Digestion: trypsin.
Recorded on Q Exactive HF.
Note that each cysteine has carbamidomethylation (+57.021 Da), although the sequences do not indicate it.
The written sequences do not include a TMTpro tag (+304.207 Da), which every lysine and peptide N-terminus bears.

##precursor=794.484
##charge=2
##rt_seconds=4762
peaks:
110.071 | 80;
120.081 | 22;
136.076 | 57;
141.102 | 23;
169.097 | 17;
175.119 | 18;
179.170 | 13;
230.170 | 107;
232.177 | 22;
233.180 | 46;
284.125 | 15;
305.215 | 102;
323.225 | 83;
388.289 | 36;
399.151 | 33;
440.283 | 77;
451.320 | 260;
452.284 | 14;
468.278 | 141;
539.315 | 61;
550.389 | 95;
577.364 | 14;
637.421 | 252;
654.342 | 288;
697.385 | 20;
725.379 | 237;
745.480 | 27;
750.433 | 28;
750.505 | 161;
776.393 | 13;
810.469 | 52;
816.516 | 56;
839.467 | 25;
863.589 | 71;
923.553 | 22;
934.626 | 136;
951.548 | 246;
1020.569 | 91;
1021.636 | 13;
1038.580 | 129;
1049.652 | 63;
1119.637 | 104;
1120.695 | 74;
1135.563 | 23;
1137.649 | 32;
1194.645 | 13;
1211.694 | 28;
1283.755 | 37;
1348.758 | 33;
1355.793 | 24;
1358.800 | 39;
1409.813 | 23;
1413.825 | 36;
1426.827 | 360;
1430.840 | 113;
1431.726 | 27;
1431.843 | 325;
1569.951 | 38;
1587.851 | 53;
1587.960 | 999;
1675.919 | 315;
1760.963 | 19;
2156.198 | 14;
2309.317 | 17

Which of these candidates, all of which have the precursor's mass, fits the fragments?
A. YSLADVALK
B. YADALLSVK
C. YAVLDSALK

Pick B, YADALLSVK. Matched ions (b and y): 4 for A, 15 for B and 6 for C.

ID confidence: 99%
Annotated peaks:
m/z 136.08: imm. Y
m/z 305.22: tag ion
m/z 440.28: a1
m/z 451.32: y1
m/z 468.28: b1
m/z 539.32: b2
m/z 550.39: y2
m/z 637.42: y3
m/z 654.34: b3
m/z 697.39: a4
m/z 725.38: b4
m/z 750.51: y4
m/z 863.59: y5
m/z 923.55: a6
m/z 934.63: y6
m/z 951.55: b6
m/z 1020.57: b7-H2O
m/z 1038.58: b7
m/z 1049.65: y7
m/z 1119.64: b8-H2O
m/z 1120.70: y8
m/z 1137.65: b8
m/z 1587.96: precursor